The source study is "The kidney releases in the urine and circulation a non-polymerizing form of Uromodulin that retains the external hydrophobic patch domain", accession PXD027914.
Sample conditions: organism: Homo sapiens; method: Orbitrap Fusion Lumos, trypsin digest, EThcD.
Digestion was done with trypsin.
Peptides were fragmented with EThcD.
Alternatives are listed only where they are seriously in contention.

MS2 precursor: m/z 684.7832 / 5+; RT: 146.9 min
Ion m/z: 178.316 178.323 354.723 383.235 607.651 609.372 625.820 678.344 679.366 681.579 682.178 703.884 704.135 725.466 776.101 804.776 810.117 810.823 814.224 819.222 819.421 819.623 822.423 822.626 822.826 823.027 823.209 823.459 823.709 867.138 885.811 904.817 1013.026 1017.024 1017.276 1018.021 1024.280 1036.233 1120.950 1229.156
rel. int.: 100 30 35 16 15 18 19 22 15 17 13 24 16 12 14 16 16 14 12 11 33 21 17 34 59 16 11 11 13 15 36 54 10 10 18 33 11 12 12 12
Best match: NKPVAVVGGGNTAVEEALYLANIASTVTLVHRR, tentative
Labelled peaks: 354.723 b7^2 | 383.235 b8^2 | 609.372 b6 | 725.466 c7 | 776.101 y21^3 | 885.811 y25^3 | 904.817 y26^3 | 1036.233 c31^3